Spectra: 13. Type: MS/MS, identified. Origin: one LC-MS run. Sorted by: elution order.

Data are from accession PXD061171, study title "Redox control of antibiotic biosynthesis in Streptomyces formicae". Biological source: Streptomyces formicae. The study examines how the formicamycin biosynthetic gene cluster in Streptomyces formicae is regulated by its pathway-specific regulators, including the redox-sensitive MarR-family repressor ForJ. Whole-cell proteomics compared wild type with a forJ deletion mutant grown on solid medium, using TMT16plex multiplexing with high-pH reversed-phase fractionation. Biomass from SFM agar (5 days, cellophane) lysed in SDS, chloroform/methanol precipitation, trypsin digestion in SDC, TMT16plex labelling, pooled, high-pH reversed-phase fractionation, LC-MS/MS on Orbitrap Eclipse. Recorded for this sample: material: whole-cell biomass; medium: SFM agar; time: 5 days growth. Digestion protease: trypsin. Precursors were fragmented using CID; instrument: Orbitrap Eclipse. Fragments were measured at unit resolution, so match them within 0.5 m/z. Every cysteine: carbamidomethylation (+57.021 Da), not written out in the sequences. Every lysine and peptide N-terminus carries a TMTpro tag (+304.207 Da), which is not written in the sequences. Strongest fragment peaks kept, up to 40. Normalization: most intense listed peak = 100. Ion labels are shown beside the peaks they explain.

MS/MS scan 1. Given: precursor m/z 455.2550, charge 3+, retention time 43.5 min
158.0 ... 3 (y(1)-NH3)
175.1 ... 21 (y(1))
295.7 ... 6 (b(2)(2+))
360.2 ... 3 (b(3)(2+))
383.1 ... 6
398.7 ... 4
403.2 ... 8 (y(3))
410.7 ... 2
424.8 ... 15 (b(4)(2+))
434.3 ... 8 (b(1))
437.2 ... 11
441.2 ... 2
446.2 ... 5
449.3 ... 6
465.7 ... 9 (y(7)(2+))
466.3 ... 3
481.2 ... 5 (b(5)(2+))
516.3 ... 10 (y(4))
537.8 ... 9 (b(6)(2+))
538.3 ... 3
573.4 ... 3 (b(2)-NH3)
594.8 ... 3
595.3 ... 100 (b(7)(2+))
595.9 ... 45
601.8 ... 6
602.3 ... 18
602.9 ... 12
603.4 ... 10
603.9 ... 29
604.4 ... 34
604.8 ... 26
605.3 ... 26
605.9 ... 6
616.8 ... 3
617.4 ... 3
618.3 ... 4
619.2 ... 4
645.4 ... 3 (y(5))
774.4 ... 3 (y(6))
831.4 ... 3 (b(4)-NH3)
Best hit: EREELIDR
Est. probability: 0.99
Alternatives: n/a
Modifications: only the fixed ones; Elemental formula: C51[13C]7H99N15[15N]2O20; Calculated monoisotopic mass: 1362.7428 Da

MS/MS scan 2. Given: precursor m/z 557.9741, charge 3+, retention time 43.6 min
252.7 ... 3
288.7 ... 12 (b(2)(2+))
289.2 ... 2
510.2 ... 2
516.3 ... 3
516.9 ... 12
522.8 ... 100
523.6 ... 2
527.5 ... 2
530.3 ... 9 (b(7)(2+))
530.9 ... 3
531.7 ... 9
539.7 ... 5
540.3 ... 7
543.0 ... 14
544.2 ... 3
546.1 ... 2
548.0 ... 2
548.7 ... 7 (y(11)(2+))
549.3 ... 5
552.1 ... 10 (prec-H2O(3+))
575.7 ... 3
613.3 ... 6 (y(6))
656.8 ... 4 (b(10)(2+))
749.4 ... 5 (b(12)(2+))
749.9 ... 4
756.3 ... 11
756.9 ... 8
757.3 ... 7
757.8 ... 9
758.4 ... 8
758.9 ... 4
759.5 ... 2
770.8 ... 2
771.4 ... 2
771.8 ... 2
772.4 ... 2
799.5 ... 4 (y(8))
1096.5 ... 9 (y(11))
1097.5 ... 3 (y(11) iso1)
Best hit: RDPSLGEGPVGQR
Est. probability: 0.90
Alternatives: n/a
Modifications: only the fixed ones; Elemental formula: C64[13C]7H119N21[15N]2O23; Calculated monoisotopic mass: 1670.9025 Da

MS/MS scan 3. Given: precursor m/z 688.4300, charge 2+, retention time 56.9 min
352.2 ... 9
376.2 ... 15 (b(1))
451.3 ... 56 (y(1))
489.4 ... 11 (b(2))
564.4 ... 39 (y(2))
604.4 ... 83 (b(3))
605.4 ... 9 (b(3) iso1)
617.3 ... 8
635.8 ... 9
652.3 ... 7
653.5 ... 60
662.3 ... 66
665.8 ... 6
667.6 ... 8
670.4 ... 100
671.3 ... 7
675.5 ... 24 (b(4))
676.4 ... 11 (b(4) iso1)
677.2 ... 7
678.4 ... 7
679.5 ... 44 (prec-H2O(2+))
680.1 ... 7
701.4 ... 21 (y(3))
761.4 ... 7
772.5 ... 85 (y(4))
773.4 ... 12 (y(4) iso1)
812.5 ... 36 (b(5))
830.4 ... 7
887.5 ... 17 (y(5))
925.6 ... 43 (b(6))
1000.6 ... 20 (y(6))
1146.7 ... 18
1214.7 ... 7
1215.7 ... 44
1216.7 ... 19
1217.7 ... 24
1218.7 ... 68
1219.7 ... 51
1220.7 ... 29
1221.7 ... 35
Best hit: ALDAHLK
Est. probability: 0.99
Alternatives: n/a
Modifications: only the fixed ones; Elemental formula: C50[13C]14H108N12[15N]4O16; Calculated monoisotopic mass: 1374.8480 Da

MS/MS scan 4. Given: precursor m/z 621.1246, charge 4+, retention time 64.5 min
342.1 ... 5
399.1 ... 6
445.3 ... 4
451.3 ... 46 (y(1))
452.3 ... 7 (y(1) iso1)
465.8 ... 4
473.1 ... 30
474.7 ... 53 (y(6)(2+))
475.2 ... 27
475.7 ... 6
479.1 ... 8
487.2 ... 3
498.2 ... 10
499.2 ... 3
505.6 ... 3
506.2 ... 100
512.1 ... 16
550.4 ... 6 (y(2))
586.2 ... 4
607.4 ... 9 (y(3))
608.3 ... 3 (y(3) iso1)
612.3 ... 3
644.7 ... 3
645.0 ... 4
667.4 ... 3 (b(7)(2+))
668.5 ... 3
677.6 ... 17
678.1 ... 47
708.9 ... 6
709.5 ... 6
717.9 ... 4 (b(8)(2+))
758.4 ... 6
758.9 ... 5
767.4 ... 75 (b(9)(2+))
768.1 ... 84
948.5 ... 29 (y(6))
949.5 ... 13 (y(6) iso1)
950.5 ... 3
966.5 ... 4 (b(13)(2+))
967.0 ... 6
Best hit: TAKPVEVTVPDEGVK
Est. probability: 0.90
Alternatives: n/a
Modifications: only the fixed ones; Elemental formula: C93[13C]21H192N20[15N]6O33; Calculated monoisotopic mass: 2480.4672 Da

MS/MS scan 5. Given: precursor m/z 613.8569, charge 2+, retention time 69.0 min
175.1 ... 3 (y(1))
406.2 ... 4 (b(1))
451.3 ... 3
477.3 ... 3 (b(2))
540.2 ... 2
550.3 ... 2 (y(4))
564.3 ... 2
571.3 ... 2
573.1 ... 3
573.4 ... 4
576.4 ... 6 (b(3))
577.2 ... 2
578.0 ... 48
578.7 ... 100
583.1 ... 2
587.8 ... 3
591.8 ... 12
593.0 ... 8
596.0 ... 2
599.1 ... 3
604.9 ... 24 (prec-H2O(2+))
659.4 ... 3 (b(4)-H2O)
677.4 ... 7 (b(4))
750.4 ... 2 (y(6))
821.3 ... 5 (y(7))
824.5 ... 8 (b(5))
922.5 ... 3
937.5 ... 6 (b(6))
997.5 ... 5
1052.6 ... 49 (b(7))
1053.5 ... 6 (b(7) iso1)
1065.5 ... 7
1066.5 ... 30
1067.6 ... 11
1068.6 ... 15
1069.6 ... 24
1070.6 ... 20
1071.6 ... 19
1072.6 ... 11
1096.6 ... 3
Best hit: TAVTFLDR
Est. probability: 0.99
Alternatives: n/a
Modifications: only the fixed ones; Elemental formula: C49[13C]7H92N12[15N]2O16; Calculated monoisotopic mass: 1225.6991 Da

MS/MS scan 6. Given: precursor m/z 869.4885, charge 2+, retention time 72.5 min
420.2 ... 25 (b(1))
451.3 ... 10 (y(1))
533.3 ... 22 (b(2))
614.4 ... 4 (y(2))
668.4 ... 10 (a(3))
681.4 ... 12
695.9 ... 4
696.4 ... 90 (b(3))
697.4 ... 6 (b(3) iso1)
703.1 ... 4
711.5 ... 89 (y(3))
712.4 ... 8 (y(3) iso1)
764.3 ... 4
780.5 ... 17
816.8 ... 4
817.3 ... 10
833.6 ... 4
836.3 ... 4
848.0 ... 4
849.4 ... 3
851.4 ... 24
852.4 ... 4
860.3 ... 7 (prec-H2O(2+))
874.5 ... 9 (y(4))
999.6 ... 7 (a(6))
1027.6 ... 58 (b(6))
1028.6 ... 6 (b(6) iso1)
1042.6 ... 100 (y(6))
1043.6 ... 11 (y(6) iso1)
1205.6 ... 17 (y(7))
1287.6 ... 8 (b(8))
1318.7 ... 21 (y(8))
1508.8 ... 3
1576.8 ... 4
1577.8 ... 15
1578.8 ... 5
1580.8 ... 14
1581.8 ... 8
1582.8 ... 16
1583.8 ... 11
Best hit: DLYPAYPYK
Est. probability: 0.99
Alternatives: n/a
Modifications: only the fixed ones; Elemental formula: C72[13C]14H126N12[15N]4O21; Calculated monoisotopic mass: 1736.9635 Da

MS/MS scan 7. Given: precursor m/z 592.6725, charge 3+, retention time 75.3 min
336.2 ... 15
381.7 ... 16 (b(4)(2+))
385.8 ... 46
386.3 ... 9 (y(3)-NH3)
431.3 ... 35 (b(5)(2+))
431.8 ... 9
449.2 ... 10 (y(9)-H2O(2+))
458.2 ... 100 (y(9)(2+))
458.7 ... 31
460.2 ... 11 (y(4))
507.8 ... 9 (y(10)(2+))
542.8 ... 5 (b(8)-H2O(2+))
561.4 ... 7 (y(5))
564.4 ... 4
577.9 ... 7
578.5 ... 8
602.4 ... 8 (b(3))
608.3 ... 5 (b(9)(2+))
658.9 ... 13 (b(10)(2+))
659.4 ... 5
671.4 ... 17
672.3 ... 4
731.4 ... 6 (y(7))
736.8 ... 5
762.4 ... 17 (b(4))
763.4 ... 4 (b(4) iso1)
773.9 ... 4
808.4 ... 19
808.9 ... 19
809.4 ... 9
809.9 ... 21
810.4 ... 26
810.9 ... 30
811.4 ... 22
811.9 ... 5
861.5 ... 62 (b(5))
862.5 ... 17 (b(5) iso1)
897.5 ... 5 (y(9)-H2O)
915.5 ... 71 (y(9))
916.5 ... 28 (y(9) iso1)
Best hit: VVVCVPSGITGVER
Est. probability: 0.90
Alternatives: n/a
Modifications: only the fixed ones; Elemental formula: C71[13C]7H135N19[15N]2O23S; Calculated monoisotopic mass: 1774.9936 Da

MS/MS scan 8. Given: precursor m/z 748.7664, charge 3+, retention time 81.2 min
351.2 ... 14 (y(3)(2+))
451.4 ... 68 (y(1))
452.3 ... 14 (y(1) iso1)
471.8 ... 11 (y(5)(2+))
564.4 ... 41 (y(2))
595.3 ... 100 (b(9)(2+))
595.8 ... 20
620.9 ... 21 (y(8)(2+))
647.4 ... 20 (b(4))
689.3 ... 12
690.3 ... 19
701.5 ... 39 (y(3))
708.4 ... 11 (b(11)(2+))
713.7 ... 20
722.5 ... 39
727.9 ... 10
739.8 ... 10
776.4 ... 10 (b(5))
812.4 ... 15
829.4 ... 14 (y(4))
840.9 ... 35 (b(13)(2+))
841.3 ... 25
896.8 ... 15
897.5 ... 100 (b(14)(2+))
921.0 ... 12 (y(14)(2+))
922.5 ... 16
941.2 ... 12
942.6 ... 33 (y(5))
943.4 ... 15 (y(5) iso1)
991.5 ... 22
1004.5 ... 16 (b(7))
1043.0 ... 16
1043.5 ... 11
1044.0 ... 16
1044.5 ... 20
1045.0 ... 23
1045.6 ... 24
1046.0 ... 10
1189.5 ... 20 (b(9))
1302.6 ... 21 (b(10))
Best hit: VAGDELDNAIIQHIK
Est. probability: 0.99
Alternatives: n/a
Modifications: only the fixed ones; Elemental formula: C87[13C]14H168N22[15N]4O30; Calculated monoisotopic mass: 2243.2771 Da

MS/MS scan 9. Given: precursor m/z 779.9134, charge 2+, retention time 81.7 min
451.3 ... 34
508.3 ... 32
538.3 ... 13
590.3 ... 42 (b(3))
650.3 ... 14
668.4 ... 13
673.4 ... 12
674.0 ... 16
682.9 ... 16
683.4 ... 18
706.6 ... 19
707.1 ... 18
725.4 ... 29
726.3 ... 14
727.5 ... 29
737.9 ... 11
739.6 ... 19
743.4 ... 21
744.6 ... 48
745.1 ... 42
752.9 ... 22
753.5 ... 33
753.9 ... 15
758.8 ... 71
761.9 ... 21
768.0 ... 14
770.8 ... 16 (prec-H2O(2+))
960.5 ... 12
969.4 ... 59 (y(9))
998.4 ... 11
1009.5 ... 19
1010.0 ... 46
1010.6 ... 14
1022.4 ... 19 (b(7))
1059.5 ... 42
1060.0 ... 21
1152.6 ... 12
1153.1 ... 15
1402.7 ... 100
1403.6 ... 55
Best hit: GLDFGVEFTGGR
Est. probability: 0.90
Alternatives: n/a
Modifications: only the fixed ones; Elemental formula: C64[13C]7H108N16[15N]2O21; Calculated monoisotopic mass: 1557.8112 Da

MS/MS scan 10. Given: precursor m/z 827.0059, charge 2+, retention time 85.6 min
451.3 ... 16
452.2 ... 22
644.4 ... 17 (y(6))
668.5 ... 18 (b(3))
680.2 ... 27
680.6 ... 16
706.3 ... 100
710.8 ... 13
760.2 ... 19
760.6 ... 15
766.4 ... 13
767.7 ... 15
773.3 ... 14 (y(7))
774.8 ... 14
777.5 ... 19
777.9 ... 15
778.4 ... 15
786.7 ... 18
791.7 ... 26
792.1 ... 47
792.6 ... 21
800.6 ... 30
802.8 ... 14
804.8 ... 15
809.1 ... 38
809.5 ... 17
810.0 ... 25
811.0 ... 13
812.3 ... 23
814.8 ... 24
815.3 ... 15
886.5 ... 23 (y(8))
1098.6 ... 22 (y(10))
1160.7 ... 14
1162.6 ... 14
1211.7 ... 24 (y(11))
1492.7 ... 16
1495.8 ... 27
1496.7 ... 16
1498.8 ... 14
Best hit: HLLVLEGLEAVR
Est. probability: 0.90
Alternatives: n/a
Modifications: only the fixed ones; Elemental formula: C69[13C]7H130N18[15N]2O20; Calculated monoisotopic mass: 1651.9946 Da

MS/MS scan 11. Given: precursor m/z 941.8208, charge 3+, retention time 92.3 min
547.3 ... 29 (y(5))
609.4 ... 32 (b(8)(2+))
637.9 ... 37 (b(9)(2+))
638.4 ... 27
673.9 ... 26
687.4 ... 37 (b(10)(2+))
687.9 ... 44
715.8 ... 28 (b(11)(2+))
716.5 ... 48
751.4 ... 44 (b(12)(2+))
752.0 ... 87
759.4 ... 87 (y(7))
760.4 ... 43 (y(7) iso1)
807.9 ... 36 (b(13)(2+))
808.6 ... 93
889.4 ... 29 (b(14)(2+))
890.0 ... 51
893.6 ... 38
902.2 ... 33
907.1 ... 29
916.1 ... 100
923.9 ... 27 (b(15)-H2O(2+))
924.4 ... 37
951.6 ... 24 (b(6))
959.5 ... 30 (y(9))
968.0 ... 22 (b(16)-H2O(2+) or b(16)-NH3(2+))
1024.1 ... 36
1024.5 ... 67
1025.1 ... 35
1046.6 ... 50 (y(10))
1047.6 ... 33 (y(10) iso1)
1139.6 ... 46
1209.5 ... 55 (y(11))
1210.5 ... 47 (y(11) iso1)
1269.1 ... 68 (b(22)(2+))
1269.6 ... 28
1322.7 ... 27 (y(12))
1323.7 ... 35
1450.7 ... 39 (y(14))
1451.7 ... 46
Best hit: IAFLSDHEGVGALYSSLPDGSDLR
Est. probability: 0.99
Alternatives: n/a
Modifications: only the fixed ones; Elemental formula: C119[13C]7H196N30[15N]2O41; Calculated monoisotopic mass: 2822.4411 Da

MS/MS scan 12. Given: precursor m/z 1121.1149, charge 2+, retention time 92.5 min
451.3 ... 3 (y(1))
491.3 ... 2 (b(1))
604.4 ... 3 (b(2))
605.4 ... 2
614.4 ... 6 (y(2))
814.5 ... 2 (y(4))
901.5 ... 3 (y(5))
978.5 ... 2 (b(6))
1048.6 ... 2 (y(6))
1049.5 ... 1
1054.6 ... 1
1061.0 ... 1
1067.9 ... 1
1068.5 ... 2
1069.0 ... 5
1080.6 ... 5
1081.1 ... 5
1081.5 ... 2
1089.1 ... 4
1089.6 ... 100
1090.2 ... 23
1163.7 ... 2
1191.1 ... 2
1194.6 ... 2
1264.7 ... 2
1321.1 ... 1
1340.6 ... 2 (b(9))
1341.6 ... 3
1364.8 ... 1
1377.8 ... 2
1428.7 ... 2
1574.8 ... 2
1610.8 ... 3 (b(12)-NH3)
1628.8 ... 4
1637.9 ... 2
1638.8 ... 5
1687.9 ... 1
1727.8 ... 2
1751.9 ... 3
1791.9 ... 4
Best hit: WLGGM[Oxidation]LTNFSTVYK
Est. probability: 0.90
Alternatives: n/a
Modifications: oxidation on M5; Elemental formula: C92[13C]14H163N19[15N]4O27S; Calculated monoisotopic mass: 2240.2161 Da

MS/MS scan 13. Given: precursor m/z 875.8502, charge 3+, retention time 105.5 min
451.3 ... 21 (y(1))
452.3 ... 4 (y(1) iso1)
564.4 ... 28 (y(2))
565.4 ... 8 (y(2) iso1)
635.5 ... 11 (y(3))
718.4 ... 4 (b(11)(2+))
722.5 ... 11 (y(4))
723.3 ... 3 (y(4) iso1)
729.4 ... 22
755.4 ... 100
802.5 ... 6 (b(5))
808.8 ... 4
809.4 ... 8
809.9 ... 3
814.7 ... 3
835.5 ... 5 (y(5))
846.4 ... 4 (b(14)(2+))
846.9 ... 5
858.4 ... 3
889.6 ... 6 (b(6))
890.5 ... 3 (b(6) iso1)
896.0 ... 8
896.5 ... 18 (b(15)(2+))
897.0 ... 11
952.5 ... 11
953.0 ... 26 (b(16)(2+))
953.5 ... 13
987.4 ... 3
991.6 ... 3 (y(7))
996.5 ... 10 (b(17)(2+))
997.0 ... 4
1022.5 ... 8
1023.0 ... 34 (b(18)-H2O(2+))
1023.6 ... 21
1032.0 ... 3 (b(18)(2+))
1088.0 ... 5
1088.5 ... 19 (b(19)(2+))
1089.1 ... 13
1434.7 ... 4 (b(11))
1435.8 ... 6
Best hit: VDAVLSPYDGISIGVISALK
Est. probability: 0.90
Alternatives: n/a
Modifications: only the fixed ones; Elemental formula: C108[13C]14H203N23[15N]4O35; Calculated monoisotopic mass: 2624.5286 Da